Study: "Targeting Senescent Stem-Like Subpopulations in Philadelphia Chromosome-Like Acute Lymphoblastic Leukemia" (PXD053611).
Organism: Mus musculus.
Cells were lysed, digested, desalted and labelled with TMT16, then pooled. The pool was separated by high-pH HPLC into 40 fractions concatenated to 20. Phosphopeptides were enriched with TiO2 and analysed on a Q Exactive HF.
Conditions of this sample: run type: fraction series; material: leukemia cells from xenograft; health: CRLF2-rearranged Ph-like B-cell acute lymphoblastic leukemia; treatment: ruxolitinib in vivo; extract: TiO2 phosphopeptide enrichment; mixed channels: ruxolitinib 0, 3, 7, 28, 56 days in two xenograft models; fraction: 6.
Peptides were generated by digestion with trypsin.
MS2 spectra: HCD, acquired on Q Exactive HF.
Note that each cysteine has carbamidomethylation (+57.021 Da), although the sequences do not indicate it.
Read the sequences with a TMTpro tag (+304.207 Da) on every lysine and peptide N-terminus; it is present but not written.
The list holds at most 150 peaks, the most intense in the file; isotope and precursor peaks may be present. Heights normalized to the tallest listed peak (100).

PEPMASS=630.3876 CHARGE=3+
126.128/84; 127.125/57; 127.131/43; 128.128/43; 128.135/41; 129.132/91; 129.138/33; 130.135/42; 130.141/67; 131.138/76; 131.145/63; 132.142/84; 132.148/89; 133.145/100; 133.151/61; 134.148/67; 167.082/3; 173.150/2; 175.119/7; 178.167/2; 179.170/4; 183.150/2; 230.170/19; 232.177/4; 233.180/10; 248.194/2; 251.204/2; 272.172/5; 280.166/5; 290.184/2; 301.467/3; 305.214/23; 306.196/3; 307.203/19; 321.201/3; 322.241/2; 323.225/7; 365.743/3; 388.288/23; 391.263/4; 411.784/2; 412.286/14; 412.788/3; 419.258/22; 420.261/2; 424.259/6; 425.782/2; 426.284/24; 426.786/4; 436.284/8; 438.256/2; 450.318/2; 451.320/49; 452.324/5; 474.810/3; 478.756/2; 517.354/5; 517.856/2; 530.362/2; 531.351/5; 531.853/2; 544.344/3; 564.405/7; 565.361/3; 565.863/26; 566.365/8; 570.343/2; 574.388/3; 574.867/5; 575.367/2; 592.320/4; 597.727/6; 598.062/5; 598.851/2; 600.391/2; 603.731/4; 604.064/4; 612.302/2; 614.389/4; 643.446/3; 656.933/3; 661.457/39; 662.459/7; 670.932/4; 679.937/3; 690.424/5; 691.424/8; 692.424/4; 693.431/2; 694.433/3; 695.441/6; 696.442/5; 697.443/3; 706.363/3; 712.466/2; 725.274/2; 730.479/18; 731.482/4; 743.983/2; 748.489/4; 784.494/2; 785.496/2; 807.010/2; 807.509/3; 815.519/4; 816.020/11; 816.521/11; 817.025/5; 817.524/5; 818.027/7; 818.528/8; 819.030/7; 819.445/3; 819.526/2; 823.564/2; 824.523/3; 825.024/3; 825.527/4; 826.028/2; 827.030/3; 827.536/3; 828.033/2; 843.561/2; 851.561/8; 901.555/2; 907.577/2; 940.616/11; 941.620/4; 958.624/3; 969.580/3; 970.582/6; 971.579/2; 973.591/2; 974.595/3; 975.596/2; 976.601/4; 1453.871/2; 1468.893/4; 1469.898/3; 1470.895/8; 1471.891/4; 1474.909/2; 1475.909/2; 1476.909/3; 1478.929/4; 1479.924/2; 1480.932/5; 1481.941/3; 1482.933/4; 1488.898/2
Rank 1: NKPLS(+79.97)PIK
ID confidence: 99%
Alternatives: none found
Modifications: phosphorylation on S5; Chemical formula: C65[13C]21H149N14[15N]6O23P; Theoretical neutral mass: 1888.1369 Da; Explained intensity: 76%; Bond coverage: 7 of 7; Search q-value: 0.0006; Protein match: Replication factor C subunit 1 (Rfc1, P35601); Location: 151-158; Taxon: Mus musculus; Observed mass: 1888.141 Da; Order taken from the database: none
Peak annotations:
126.13: reporter ion
127.13: reporter ion
127.13: reporter ion
128.13: reporter ion
128.14: reporter ion
129.13: reporter ion
129.14: reporter ion
130.14: reporter ion
130.14: reporter ion
131.14: reporter ion
131.15: reporter ion
132.14: reporter ion
132.15: reporter ion
133.15: reporter ion
133.15: reporter ion
134.15: reporter ion
305.21: intact tag
365.74: y4-H3PO4(2+)
391.26: a1
419.26: b1
420.26: b1 13C
426.28: b2(2+)
426.79: b2(2+) 13C
451.32: y1
452.32: y1 13C
474.81: b3(2+)
531.35: b4(2+)
531.85: b4(2+) 13C
564.41: y2
565.86: b5-H3PO4(2+)
566.37: b5-H3PO4(2+) 13C
597.73: prec-H3PO4(3+)
598.06: prec-H3PO4(3+) 13C
614.39: b6-H3PO4(2+)
643.45: y3-H2O
661.46: y3
662.46: y3 13C
670.93: b7-H3PO4(2+)
730.48: y4-H3PO4
731.48: y4-H3PO4 13C
823.56: a2
843.56: y5-H3PO4
851.56: b2
940.62: y6-H3PO4
941.62: y6-H3PO4 13C
1453.87: y7-NH3
1470.90: y7
1471.89: y7 13C